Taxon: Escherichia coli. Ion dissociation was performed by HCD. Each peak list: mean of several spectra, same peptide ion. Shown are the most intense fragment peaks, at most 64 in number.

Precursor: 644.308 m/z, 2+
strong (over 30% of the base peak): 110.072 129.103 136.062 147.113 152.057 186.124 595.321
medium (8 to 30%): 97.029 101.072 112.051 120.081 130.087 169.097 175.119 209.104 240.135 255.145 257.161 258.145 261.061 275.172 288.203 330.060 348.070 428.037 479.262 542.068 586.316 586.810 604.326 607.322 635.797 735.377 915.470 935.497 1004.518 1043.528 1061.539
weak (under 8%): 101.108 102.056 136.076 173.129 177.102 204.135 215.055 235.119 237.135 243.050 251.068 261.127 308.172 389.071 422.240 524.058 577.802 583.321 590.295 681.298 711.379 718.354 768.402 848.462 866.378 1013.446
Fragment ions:
Q immonium: 101.07
a1+: 101.11
F immonium: 120.08
y1-H2O+: 129.10
y1-NH3+: 130.09
y1+: 147.11
b2-NH3+: 169.10
b2+: 186.12
b3-H3PO4+: 255.15
y2-H2O+: 257.16
y2-NH3+: 258.15
y2+: 275.17
y3+: 422.24
y4+: 479.26
b6-H3PO4+: 583.32
y5-NH3+: 590.30
p-H3PO4++: 595.32
y5+: 607.32
p-NH3++: 635.80
b6+: 681.30
b7-H3PO4+: 711.38
y6-NH3+: 718.35
y6+: 735.38
b8-H3PO4+: 768.40
y7+: 848.46
b8+: 866.38
b9-H3PO4+: 915.47
y8+: 935.50
y9-H3PO4+: 1004.52
b9+: 1013.45
b10-H3PO4+: 1043.53
y10-H3PO4+: 1061.54
Hits:
1. KGS[Phospho]SLQQGFQK	0.90
2. KGSS[Phospho]LQQGFQK	0.10
Localization is not certain.
Elemental formula: C52H87N16O20P; Calculated monoisotopic mass: 1286.6020 Da; Intensity explained: 57%; Backbone bonds with an ion: 9 of 10